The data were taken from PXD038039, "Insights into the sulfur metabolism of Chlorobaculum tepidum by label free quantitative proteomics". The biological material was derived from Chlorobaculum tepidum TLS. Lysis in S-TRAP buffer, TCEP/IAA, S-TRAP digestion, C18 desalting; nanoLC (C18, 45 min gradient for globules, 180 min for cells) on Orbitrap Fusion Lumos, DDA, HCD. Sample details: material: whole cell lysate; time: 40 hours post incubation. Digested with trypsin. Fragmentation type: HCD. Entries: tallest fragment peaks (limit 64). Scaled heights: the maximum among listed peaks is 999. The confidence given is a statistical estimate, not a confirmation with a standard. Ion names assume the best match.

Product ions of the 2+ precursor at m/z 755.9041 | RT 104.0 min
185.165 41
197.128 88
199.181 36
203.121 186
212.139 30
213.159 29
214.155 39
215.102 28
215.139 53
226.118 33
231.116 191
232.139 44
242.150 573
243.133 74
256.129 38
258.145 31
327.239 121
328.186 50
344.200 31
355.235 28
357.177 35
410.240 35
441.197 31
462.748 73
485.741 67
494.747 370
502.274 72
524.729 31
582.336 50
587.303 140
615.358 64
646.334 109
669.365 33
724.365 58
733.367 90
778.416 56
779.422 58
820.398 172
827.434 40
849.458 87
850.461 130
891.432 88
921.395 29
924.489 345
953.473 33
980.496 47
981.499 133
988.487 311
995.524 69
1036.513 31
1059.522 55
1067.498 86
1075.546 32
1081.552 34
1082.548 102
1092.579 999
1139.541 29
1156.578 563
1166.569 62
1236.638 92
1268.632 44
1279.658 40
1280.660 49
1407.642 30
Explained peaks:
214.155	a3
242.150	b3
256.129	internal PAS
327.239	a4
355.235	b4
462.748	y9-CH4SO(2+)
485.741	y9-H2O(2+)
494.747	y9(2+)
582.336	y5-CH4SO
646.334	y5
669.365	y6-CH4SO
733.367	y6
820.398	y7
827.434	y8-CH4SO
891.432	y8
924.489	y9-CH4SO
988.487	y9
995.524	y10-CH4SO
1059.522	y10
1092.579	y11-CH4SO
1139.541	y11-NH3
1156.578	y11
Candidate: AGLIPAPASSPNM[Oxidation]IR
Conf.: 0.99
PTMs: oxidation on M13 | Formula: C65H111N19O20S | Calculated mass: 1509.7973 Da | Mass error: -2.4 ppm | Matched intensity: 62% | Cleavages seen: 8 of 14 | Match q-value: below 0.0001 | Protein: Membrane-bound lytic murein transglycosylase, putative (CT0979, Q8KDR6) | Location: 370-384 | Neutral mass: 1509.794 Da | Order not fixed by the main ion series: A1-L3, P11-R15